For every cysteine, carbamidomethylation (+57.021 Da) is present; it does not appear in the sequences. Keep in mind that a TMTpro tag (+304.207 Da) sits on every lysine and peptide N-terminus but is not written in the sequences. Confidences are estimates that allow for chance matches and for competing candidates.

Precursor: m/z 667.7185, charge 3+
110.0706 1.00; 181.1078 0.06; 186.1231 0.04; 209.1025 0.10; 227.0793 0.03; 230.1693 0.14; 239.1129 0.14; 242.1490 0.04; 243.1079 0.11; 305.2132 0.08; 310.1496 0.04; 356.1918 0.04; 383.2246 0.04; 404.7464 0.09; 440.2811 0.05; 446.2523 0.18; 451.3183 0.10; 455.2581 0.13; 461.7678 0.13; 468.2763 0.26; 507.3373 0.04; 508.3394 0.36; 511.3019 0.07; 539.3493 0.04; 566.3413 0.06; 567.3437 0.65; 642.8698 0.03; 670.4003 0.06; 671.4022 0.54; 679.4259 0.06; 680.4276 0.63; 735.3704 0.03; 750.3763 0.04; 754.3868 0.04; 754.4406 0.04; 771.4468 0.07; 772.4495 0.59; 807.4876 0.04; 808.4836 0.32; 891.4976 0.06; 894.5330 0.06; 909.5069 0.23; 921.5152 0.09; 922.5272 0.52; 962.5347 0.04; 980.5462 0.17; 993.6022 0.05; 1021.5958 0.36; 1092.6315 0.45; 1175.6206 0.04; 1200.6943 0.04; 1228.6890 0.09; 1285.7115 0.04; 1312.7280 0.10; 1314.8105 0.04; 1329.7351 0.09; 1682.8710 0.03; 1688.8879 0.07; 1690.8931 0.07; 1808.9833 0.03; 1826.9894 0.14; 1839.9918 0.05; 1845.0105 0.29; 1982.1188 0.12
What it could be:
* YVIQNVAHTYGK 0.99
Modifications: only the fixed ones | Calculated monoisotopic mass: 2000.1340 Da | Mass error: -0.2 ppm | Share of listed intensity explained: 77% | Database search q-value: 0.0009 | Precursor neutral mass: 2000.134 Da | Stretches of unproven order: none
Assigned peaks:
  110.0706 immonium H
  181.1078 int AH-CO
  209.1025 int AH
  239.1129 int HT
  242.1490 int IQ
  243.1079 int QN
  305.2132 whole tag
  310.1496 int AHT
  356.1918 int IQN
  440.2811 a1
  446.2523 y5-H2O^2+
  451.3183 y1
  455.2581 y5^2+
  468.2763 b1
  508.3394 y2
  539.3493 a2
  567.3437 b2
  671.4022 y3
  680.4276 b3
  754.4406 y4-H2O
  772.4495 y4
  808.4836 b4
  891.4976 y5-H2O
  894.5330 a5
  909.5069 y5
  922.5272 b5
  962.5347 y6-H2O
  980.5462 y6
  993.6022 a6
  1021.5958 b6
  1092.6315 b7
  1312.7280 b9-H2O

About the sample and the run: The protease here was trypsin. The spectra were recorded on Orbitrap Exploris 480. Charge deconvolution was applied to those fragments whose charge was readable.